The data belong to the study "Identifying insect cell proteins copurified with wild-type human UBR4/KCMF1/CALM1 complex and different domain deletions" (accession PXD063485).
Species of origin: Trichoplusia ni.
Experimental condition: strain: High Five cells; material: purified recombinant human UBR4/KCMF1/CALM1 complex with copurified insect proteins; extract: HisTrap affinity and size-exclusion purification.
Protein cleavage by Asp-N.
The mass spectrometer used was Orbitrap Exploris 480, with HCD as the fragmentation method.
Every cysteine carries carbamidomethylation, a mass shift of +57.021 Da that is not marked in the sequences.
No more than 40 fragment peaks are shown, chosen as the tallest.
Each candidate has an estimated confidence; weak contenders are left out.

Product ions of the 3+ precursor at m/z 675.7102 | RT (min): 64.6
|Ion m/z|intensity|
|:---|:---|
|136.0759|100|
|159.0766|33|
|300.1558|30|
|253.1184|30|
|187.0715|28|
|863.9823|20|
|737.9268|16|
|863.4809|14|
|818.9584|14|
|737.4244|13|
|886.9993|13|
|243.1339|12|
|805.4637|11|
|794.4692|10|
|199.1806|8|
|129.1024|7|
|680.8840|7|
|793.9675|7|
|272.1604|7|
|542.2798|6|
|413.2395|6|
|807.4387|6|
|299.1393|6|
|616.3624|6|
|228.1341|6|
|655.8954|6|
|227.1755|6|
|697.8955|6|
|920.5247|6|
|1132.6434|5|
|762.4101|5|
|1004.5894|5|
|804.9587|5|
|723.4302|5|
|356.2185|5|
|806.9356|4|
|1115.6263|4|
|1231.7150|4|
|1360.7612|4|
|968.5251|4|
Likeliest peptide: DAILEVQAKKKANLSYYA (fairly high)
Mods: none
Bonds covered: 6 of 17
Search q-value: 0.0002
Protein match: 26S proteasome regulatory subunit 6A-B (LOC113504711, A0A7E5WRJ3)
Protein positions: 411-428
Taxon: Trichoplusia ni
Residues the ladder does not order: D1-A2, V6-S15, Y17-A18
Fragment assignments: 136.0759 immonium Y, 159.0766 a2+, 187.0715 b2+, 199.1806 int IL-CO, 227.1755 int IL, 228.1341 int VQ, 243.1339 int LE, 253.1184 y2+, 272.1604 a3+, 300.1558 b3+, 356.2185 int ILE, 413.2395 b4+, 542.2798 b5+, 805.4637 b15++, 806.9356 y14++, 807.4387 y14++ M+1, 863.4809 y15++, 863.9823 y15++ M+1, 886.9993 b16++